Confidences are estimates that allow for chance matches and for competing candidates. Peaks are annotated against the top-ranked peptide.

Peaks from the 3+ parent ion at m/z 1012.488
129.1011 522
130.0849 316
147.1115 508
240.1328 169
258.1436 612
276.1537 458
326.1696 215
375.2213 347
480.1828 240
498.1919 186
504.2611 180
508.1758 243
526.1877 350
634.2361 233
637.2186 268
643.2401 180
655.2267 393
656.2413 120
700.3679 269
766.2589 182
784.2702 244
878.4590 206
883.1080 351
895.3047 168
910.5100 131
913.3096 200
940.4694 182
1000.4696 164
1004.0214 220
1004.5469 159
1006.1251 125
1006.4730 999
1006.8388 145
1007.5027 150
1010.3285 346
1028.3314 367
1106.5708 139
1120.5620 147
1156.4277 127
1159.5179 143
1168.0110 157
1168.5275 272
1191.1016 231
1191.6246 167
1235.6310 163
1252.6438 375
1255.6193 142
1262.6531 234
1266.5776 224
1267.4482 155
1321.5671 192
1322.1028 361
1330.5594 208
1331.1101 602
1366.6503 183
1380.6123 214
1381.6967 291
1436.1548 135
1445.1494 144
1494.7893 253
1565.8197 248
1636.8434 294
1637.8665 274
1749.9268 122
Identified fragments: no ion series assigned
Likeliest peptide: not identified
Observed mass: 3034.442 Da

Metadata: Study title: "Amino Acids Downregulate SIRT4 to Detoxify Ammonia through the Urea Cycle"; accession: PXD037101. The analysed material came from Mus musculus. The sample: material: liver; extract: carbamyl-lysine peptide immunoenrichment. The protease used was trypsin. Spectra were recorded on Orbitrap Fusion Lumos using HCD fragmentation.